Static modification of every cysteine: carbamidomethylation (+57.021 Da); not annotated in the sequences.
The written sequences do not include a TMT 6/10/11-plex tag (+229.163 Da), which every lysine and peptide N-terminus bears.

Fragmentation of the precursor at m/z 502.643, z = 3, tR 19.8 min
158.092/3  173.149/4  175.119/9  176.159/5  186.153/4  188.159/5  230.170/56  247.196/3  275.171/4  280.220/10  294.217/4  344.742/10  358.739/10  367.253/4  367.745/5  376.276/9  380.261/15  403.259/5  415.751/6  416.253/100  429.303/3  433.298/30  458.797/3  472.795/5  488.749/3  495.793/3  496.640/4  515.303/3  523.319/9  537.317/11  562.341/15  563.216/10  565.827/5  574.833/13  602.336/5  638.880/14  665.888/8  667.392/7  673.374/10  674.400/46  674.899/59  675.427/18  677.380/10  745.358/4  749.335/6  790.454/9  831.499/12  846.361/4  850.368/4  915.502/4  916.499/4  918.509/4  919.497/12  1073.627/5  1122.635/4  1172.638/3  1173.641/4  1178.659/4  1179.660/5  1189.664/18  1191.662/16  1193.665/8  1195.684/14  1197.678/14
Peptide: KEDLEGK (firm)
PTMs: only the fixed ones
Formula: C58[13C]12H119N12[15N]3O20
Calculated monoisotopic mass: 1504.9069 Da
Explained intensity: 42%
Bonds covered: 6 of 6
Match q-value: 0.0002
Organism: Rattus norvegicus
Measured neutral mass: 1504.907 Da
Order taken from the database: none
Fragment matches:
* 230.170 = cleaved tag
* 294.217 = b(1)++
* 358.739 = b(2)++
* 376.276 = y(1)
* 416.253 = b(3)++
* 433.298 = y(2)
* 472.795 = b(4)++
* 496.640 = precursor-H2O+++
* 537.317 = b(5)++
* 562.341 = y(3)
* 565.827 = b(6)++
* 675.427 = y(4)
* 790.454 = y(5)
* 831.499 = b(3)
* 919.497 = y(6)
* 1073.627 = b(5)

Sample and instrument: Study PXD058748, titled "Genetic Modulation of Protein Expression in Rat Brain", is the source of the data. The sample under study is from Rattus norvegicus. Experimental condition: material: whole brain. Cleaved with trypsin. For these measurements the instrument was Orbitrap Fusion and fragmentation was done by HCD.